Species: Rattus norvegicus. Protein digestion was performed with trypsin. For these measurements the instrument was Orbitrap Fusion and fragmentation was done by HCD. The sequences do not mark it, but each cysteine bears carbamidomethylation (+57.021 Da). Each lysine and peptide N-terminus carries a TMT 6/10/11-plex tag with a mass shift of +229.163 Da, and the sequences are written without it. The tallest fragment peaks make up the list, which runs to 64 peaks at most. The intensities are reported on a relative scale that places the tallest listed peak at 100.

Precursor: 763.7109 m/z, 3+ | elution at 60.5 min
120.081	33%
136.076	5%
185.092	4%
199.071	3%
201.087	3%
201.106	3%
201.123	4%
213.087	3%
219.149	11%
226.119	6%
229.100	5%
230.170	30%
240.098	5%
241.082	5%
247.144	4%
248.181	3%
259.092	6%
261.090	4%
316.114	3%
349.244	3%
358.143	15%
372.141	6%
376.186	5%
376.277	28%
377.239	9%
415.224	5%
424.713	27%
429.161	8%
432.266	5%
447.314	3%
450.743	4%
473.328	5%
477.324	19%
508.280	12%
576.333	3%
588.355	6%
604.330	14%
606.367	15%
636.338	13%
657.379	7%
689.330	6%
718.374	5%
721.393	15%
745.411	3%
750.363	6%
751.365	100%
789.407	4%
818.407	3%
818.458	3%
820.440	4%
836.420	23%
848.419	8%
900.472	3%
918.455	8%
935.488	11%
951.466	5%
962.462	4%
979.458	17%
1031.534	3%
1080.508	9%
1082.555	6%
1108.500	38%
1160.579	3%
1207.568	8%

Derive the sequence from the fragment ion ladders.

The precursor, m/z 763.7109 with charge state 3+, has neutral mass 2288.111 Da.

Take water plus a proton (19.018) as the start and read the y series from the C-terminus:
y1 376.277: +357.259 = K(+229.16)
y2 477.324: +101.047 = T
y3 606.367: +129.043 = E
y4 721.393: +115.026 = D
y5 836.420: +115.027 = D
y6 935.488: +99.068 = V
y7 1082.555: +147.067 = F
Last y ion to whole peptide (MH+): 1206.56 = a gap (residues unknown)

Start at 1.007 (a proton) and follow the b series from the N-terminus:
b1 377.239: +376.232 = F with the terminal +229.16
b2 508.280: +131.041 = M
b3 636.338: +128.058 = Q
b4 751.365: +115.027 = D
b5 848.419: +97.054 = P
b6 979.458: +131.039 = M
b7 1108.500: +129.042 = E
b8 1207.568: +99.068 = V

Matched to FMQDPMEVFVDDETK, 2288.111 Da calc.

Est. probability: 0.99
Peak labels:
imm F 120.081
int. DP-CO 185.092
int. PM-CO 201.106
int. DP 213.087
int. VF-CO 219.149
int. PM 229.100
whole tag 230.170
int. VF 247.144
int. ME 261.090
a_1 349.244
int. PME 358.143
int. EVF 376.186
y_1 376.277
b_1 377.239
y_2 477.324
b_2 508.280
y_3-H2O 588.355
y_3 606.367
b_3 636.338
y_4 721.393
b_4 751.365
y_5-H2O 818.407
y_5 836.420
b_5 848.419
y_6-NH3 918.455
y_6 935.488
a_6 951.466
b_6 979.458
a_7 1080.508
y_7 1082.555
b_7 1108.500
b_8 1207.568